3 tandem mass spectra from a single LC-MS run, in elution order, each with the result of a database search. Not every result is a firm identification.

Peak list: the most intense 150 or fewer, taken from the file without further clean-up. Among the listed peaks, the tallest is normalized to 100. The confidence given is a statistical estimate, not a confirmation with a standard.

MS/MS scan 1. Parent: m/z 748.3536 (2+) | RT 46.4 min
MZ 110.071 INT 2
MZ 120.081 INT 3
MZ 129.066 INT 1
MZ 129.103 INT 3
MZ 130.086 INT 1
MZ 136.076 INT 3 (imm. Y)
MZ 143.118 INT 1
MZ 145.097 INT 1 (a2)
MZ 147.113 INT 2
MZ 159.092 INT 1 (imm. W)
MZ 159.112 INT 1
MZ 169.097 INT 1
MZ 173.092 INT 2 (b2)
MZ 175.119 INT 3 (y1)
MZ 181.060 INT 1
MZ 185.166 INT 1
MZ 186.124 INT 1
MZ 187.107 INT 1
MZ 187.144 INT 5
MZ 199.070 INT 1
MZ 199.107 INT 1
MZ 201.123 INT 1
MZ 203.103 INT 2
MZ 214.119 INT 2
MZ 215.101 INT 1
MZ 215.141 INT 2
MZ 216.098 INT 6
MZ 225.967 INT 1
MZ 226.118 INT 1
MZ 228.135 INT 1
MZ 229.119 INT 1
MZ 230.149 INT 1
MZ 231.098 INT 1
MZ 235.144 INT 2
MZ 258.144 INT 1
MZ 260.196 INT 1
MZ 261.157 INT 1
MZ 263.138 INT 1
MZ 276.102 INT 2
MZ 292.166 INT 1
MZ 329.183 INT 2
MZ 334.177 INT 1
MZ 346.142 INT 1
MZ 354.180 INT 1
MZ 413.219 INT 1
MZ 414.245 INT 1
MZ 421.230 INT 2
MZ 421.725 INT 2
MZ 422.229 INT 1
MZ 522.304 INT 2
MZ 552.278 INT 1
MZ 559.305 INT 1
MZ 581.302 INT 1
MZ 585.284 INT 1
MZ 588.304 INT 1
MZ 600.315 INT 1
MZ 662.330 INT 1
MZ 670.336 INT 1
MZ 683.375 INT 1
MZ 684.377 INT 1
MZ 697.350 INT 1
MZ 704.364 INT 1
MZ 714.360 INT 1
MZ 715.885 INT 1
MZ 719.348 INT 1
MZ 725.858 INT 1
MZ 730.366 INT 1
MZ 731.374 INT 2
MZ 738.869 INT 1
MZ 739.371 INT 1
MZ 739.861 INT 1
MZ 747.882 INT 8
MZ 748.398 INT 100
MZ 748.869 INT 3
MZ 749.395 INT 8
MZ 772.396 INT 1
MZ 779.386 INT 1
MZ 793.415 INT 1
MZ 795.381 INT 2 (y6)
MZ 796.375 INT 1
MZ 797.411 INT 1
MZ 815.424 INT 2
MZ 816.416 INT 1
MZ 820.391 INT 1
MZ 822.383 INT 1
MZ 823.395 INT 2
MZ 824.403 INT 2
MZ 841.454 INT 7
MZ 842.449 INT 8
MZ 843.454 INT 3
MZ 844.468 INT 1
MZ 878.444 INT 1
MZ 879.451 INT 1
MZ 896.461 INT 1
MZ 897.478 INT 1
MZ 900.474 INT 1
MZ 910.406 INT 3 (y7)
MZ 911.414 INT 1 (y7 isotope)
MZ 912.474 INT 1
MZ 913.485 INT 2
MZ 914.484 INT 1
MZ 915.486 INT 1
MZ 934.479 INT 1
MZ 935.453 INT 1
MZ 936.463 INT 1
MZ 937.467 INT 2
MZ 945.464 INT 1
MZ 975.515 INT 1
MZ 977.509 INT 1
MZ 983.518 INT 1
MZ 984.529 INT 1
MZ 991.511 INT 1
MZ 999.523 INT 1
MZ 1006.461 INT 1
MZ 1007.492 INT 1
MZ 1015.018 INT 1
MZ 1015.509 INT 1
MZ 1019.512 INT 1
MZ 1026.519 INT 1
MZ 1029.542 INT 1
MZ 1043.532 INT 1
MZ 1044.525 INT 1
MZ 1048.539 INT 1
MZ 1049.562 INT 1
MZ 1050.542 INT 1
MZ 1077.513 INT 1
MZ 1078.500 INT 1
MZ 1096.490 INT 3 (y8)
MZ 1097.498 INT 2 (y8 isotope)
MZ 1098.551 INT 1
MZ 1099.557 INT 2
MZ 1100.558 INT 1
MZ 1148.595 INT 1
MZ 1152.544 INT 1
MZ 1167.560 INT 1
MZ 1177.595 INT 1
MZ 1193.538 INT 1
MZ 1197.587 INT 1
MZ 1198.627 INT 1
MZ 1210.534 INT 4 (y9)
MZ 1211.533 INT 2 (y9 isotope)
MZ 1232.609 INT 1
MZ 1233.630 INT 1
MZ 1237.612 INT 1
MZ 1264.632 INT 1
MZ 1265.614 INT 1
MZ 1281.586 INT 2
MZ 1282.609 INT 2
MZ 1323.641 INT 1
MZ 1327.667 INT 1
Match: TAINWDYC(+57.02)SPLR
Conf.: good, 90%
Precursor mass error: +0.1 ppm
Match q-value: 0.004
Residues the ladder does not order: T1-A2, Y7-L11

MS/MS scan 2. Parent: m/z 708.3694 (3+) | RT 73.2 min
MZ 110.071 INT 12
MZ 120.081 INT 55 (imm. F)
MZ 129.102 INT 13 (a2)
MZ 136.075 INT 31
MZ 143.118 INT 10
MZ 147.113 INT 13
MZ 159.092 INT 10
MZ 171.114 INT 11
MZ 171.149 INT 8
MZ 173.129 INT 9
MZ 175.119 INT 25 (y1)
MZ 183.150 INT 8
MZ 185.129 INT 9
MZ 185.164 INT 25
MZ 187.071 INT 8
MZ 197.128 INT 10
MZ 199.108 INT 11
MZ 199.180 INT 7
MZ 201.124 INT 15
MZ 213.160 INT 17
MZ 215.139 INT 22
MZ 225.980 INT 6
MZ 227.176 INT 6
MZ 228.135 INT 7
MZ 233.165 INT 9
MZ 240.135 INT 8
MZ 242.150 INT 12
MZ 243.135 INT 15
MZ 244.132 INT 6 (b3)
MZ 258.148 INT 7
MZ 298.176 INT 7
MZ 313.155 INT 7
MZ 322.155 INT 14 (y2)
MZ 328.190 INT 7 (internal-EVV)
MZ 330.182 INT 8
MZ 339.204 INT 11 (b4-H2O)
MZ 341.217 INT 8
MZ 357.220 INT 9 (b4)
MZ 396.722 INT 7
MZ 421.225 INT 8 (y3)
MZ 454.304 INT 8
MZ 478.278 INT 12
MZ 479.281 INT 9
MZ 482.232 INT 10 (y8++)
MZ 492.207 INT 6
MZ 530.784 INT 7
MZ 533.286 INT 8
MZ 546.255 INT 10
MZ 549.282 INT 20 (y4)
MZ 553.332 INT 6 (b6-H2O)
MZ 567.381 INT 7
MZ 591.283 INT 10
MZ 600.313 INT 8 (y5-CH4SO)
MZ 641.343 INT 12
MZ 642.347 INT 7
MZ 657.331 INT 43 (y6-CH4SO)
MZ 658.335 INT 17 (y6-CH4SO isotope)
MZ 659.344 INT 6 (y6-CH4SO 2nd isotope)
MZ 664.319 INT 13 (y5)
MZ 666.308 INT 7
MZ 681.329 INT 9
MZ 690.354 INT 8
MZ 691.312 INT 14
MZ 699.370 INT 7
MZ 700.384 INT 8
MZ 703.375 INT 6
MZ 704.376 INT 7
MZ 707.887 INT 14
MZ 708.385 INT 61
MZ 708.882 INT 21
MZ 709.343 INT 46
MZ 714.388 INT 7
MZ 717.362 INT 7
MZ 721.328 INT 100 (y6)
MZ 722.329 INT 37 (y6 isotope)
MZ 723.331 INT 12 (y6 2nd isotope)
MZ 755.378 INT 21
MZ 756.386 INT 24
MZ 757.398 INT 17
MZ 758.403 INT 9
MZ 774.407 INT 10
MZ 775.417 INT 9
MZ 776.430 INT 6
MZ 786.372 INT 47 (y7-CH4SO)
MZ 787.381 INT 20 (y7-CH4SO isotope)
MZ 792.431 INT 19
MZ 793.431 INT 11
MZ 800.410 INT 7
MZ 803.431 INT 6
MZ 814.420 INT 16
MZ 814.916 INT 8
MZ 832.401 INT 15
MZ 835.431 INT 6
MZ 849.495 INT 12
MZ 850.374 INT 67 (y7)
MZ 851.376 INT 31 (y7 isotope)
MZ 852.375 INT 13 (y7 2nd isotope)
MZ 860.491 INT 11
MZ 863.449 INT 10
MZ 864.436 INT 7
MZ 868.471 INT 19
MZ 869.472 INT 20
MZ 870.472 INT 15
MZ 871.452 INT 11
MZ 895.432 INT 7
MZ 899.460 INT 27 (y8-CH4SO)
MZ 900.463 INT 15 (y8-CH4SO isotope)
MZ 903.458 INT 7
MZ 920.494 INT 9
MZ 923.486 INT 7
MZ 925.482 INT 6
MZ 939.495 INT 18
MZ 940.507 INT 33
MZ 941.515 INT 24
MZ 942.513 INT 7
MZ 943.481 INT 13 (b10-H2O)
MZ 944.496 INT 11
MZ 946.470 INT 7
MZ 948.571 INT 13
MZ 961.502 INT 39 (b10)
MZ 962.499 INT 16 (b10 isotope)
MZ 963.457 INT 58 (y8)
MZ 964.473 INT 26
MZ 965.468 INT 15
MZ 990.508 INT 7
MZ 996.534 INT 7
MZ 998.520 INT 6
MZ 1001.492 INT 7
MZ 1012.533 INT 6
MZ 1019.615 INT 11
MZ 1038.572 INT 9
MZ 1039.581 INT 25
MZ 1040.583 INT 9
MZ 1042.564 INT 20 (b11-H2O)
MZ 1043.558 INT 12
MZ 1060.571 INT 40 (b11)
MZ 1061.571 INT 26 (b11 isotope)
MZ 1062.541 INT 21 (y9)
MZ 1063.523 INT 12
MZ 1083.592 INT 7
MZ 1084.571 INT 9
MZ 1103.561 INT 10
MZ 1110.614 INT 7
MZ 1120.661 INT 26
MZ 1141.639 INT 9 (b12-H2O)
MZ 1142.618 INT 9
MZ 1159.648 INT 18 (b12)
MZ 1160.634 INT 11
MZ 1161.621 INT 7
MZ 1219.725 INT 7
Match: VGSILTGFGEVVLEGDQVM(+15.99)R via the M+1 peak
Conf.: firm, 99%
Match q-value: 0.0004
Residues the ladder does not order: V1-S3, L5-E10

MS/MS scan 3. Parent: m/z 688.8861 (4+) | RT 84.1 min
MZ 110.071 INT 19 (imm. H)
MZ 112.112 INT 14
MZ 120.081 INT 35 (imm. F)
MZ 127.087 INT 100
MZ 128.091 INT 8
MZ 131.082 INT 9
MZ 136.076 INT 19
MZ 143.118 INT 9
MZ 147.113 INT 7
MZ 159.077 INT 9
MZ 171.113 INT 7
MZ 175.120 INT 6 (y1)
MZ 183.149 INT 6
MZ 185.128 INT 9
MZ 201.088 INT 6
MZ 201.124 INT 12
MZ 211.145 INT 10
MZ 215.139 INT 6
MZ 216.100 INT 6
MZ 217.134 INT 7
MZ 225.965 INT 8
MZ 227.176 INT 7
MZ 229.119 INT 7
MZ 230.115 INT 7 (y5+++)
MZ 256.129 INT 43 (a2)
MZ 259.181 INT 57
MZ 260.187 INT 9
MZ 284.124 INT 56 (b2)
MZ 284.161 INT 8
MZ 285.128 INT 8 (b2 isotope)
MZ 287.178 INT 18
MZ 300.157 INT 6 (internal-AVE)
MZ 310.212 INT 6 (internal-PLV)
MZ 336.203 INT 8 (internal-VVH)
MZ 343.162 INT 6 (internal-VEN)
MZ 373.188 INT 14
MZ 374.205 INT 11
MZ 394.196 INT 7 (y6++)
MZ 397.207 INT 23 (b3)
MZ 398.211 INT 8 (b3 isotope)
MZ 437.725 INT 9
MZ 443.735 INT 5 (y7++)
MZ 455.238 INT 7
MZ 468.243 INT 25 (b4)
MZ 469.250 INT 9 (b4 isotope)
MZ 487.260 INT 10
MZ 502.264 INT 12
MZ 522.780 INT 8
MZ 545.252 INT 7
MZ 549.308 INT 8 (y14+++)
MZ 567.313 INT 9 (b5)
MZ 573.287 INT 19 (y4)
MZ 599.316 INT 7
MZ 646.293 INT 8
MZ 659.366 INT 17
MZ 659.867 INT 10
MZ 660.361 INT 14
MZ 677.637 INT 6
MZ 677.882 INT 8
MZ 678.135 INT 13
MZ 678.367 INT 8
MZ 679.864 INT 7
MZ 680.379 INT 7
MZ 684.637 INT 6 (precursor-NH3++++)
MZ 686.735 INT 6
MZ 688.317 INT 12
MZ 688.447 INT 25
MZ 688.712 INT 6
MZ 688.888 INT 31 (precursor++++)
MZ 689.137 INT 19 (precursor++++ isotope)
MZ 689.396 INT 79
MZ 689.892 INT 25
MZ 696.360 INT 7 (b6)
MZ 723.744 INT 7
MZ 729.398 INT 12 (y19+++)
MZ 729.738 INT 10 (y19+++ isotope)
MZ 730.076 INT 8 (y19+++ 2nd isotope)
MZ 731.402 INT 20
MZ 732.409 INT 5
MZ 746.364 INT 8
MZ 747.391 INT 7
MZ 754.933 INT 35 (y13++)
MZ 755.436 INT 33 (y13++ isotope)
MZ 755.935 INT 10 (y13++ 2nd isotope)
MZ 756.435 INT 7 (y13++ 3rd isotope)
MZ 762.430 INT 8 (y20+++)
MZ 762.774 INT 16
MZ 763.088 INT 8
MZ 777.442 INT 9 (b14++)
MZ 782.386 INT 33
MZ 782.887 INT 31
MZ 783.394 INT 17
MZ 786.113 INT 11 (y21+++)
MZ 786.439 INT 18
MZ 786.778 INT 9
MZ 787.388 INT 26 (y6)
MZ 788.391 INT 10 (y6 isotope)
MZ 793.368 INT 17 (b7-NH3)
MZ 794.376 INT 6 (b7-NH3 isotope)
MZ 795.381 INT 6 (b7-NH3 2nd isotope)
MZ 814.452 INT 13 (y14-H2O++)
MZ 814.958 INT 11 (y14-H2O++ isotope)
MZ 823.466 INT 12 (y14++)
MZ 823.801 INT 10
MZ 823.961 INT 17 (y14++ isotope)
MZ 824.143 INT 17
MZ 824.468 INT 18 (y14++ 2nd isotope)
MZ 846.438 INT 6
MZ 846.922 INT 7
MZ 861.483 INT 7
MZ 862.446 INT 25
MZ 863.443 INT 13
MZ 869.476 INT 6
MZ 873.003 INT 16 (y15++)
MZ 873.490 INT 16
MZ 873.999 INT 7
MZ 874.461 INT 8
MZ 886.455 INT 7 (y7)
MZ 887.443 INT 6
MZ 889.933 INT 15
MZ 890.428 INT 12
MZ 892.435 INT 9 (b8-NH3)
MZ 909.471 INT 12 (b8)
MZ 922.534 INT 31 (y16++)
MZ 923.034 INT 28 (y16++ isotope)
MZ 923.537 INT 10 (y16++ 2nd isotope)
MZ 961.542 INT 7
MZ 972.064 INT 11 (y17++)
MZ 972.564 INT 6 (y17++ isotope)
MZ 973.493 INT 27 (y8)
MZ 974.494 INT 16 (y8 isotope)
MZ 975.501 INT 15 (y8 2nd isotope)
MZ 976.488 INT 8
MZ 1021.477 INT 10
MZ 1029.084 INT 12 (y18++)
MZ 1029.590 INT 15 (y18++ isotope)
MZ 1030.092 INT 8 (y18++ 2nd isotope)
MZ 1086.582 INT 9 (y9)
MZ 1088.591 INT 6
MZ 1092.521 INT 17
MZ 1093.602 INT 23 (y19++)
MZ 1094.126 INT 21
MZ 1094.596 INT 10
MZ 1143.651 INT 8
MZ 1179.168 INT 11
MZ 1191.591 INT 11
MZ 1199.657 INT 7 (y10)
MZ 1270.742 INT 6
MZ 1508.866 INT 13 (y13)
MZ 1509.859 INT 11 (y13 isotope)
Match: PE(+57.02)LAVENVVVHPLVLLSVVDHFNR
Conf.: tentative, 40%
Competing matches: (+57.02)-PELAVENVVVHPLVLLSVVDHFNR (speculative, 20%)
Localization is not certain.

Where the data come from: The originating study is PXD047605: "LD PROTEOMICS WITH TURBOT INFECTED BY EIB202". Sample from Scophthalmus maximus. Experimental condition: material: liver lipid droplets; time: 48 hours post-injection; treatment: PBS injection (control). Enzymatic digestion was performed using trypsin. Acquisition details: instrument Q Exactive HF, fragmentation HCD.